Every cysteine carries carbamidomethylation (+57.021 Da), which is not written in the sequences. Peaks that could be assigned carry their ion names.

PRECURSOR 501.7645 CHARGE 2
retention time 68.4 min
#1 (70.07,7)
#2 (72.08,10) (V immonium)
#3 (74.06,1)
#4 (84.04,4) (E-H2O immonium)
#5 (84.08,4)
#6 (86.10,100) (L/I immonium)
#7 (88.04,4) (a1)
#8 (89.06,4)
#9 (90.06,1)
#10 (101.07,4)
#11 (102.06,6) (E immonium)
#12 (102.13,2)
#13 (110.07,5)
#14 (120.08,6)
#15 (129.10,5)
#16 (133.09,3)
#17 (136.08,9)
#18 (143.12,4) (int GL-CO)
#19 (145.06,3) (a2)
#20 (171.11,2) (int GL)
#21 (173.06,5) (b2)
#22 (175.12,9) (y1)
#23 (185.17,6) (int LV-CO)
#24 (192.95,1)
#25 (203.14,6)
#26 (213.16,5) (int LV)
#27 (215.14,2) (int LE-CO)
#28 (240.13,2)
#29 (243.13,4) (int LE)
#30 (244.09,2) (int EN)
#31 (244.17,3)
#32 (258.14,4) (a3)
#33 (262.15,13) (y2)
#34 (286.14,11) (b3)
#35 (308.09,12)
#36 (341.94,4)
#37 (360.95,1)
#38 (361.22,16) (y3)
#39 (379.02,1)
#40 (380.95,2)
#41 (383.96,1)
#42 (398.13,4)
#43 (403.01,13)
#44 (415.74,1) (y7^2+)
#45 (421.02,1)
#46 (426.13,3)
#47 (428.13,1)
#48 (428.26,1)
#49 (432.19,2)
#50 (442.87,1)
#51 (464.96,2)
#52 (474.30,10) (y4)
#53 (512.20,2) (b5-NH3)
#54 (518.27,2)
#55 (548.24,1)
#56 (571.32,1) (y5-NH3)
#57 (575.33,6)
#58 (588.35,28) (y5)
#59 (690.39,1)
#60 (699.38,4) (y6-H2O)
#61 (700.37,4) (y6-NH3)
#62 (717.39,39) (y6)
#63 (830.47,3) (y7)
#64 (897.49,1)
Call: DGLENLVSR - 99%
Theoretical neutral mass: 1001.5142 Da
Error: +0.3 ppm
Intensity explained: 71%
Cleavages seen: 7 of 8
Protein match: Putative chitinase (A0A4D5RBB9)
Position in protein: 267-275
Protein's organism: Ixodes scapularis
Observed mass: 1001.514 Da

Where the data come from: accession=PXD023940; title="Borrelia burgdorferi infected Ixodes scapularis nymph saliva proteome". Recorded for this sample: organism: Ixodes scapularis; material: saliva. The proteins underwent trypsin digestion. Instrument = Q Exactive.